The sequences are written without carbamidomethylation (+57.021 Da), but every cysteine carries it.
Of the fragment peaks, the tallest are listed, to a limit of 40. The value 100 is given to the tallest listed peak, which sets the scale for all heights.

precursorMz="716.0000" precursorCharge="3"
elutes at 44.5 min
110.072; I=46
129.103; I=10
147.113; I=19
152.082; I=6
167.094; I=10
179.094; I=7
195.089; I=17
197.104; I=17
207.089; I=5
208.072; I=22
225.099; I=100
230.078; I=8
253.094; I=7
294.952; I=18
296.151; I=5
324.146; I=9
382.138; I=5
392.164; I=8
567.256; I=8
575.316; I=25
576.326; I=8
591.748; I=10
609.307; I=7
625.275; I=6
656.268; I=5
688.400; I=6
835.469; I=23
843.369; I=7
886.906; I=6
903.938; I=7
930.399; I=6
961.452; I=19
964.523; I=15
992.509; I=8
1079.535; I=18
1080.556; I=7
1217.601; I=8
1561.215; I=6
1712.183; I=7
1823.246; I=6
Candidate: SHN(deam)NLSFEHDEFLSNNLK (85%); alternatively SHNN(deam)LSFEHDEFLSNNLK (15%)
Modifications: deamidation on N3
Chemical formula: C93H136N26O33
Mass error: +0.9 ppm
Share of listed intensity explained: 67%
Protein match: Transmembrane protein 200A (TMEM200A, Q86VY9)
Location: 466-483
Precursor neutral mass: 2144.978 Da
Ion assignments, assuming the first: 147.113 (y1), 575.316 (y5), 688.400 (y6), 835.469 (y7), 964.523 (y8), 1079.535 (y9), 903.938 (y15^2), 961.452 (y16^2), 225.099 (b2), 567.256 (b5), 930.399 (b8), 591.748 (b10^2), 656.268 (b11^2), 129.103 (y1-18), 207.089 (b2-18), 197.104 (a2), 230.078 (internal N(deam)N), 253.094 (internal HN(deam)), 382.138 (internal EHD), 110.072 (Imm-H)

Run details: Organism of origin: Homo sapiens. Protease for the digest: trypsin. Fragmentation used: HCD.